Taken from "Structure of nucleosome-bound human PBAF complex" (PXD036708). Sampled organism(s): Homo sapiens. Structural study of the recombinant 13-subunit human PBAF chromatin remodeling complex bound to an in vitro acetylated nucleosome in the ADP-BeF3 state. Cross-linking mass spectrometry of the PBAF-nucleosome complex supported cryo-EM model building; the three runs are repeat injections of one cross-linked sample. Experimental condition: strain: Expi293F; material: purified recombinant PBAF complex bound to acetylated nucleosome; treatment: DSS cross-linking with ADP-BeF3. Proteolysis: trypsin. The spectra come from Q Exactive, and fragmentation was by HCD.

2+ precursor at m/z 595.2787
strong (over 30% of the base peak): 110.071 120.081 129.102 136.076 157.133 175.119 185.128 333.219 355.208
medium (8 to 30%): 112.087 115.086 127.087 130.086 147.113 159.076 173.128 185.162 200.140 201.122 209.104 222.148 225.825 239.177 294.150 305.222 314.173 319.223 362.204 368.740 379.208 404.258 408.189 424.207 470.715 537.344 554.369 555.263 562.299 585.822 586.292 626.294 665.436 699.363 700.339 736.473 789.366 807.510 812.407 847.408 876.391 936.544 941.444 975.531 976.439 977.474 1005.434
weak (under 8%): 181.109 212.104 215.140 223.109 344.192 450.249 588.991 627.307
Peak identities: {"y1": 147.113, "y2": 294.150, "y3": 408.189, "y4": 555.263, "y5": 626.294, "y6": 789.366, "y7": 876.391, "y8": 1005.434, "b2": 185.128, "b3": 314.173, "y1-H2O": 129.102, "y1-NH3": 130.086, "y3-CH4SO": 344.192, "y5-CH4SO": 562.299, "a2": 157.133, "Imm-F": 120.081, "Imm-Y": 136.076}
Top hit: ALESYAFNM[Oxidation]K
Estimated probability: 0.99
Formula: C53H80N12O17S; Precursor mass error: -4.8 ppm; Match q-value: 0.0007; Residues whose order the peaks leave open: A1-L2